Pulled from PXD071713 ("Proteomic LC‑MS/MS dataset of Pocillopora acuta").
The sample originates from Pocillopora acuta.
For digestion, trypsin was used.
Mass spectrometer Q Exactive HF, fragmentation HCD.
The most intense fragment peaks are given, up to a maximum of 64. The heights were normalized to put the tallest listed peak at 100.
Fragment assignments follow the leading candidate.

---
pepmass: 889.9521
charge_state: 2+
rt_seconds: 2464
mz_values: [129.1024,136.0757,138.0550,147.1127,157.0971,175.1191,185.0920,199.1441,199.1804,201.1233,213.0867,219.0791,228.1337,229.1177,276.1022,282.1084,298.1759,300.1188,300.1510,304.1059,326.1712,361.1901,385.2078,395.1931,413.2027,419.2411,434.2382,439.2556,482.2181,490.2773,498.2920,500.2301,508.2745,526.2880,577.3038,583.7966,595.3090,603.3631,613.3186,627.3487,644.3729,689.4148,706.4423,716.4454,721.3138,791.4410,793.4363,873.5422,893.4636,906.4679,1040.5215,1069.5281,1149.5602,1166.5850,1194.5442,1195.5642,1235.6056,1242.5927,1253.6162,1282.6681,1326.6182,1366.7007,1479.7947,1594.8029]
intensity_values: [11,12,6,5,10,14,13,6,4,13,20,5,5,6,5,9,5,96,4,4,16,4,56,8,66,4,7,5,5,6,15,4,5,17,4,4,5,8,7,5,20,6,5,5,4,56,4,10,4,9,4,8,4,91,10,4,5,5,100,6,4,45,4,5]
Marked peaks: 175.1191 y1 +R | 434.2382 y4 +GTT | 644.3729 y6 +PI | 791.4410 y7 +F | 906.4679 y8 +D | 1069.5281 y9 +Y | 1166.5850 y10 +P | 583.7966 y10 2+ | 1253.6162 y11 +S | 1366.7007 y12 +I | 1479.7947 y13 +I | 1594.8029 y14 +D | 185.0920 b2 +SP | 300.1188 b3 +D | 413.2027 b4 +I | 526.2880 b5 +I | 613.3186 b6 +S | 627.3487 y6-NH3 | 1149.5602 y10-NH3 | 1235.6056 y11-H2O | 282.1084 b3-H2O | 395.1931 b4-H2O | 508.2745 b5-H2O | 595.3090 b6-H2O | 157.0971 a2 | 385.2078 a4 | 498.2920 a5 | 201.1233 IS internal | 213.0867 PD internal | 229.1177 DI internal | 298.1759 ISP internal | 326.1712 PDI internal | 439.2556 PDII internal | 136.0757 immonium Y
Assignment: SPDIISPYDFPIGTTR
Estimated confidence: 0.99
Modified residues: none
Precursor error: +0.6 ppm
Explained intensity: 83%
Bonds covered: 11 of 15
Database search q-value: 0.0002
From protein: Sushi, von Willebrand factor type A, EGF and pentraxin domain-containing protein 1 (pdam_00014858, A0A3M6THX7)
Location: 538-553
Neutral mass: 1777.890 Da
Order taken from the database: S1-P2, P11-I12, G13-T15